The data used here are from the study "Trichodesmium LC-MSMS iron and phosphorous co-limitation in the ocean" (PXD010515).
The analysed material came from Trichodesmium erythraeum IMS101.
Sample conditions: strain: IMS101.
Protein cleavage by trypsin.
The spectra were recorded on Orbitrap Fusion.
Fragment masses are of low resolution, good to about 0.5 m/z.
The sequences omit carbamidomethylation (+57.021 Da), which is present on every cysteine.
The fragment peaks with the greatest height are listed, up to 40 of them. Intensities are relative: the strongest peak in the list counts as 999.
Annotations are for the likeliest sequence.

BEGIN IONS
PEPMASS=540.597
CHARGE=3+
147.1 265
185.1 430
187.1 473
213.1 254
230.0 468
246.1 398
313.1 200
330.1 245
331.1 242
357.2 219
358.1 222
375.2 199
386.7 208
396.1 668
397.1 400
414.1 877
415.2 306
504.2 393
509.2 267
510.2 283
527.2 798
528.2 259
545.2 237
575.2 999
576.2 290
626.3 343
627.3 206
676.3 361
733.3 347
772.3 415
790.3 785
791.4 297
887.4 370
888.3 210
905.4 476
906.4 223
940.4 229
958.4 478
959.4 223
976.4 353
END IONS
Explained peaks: y1 147.1; b2 230.0; y2 246.1; b3-H2O 313.1; y3-H2O 357.2; y3-NH3 or b7^2+ 358.1; y3 375.2; y8-H2O^2+ 386.7; y8^2+ 396.1; b4-H2O 414.1; b4-H2O 13C 415.2; y4 504.2; b5-H2O 527.2; b5-H2O 13C 528.2; b5 545.2; y5 575.2; y5 13C 576.2; b6-H2O 626.3; y6 676.3; y7 733.3; y8 790.3; y8 13C 791.4; b9 887.4; b9 13C 888.3; y9 905.4; y9 13C 906.4; y10 976.4
Ranked matches: {"DNTTIVADGGTAEEVK": "confident"}
Mods: none
Formula: C66H110N18O29
Calculated mass: 1618.7686 Da
Bonds covered: 12 of 15
Neutral mass: 1618.769 Da
Order not fixed by the main ion series: D1-N2, T3-I5